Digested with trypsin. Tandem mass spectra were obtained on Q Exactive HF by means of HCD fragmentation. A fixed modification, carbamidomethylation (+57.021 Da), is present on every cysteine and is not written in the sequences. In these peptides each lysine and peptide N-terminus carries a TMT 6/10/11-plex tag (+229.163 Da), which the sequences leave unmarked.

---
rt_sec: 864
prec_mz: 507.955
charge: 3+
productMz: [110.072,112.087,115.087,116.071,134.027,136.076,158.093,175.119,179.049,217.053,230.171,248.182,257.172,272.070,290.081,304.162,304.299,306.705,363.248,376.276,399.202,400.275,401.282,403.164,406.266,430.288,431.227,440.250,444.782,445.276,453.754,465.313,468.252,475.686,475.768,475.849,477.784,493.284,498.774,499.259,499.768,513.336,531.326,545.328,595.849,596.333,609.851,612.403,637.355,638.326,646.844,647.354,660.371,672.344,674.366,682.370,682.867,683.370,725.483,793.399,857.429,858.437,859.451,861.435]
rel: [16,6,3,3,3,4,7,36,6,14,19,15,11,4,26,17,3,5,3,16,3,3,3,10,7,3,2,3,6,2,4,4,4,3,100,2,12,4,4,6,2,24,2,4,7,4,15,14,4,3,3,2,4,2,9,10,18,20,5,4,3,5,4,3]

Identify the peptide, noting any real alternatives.
TLKQCEER (0.99)

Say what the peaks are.
y1 at 175.119, y2 at 304.162, b3^2 at 401.282, b4^2 at 465.313, b5^2 at 545.328, b6^2 at 609.851, b7^2 at 674.366, y1-NH3 at 158.093, R-NH3 immonium at 112.087, intact tag at 230.171

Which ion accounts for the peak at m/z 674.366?
m/z 674.366, ion b7^2, the first 7 residues (TLKQCEE), charge 2+.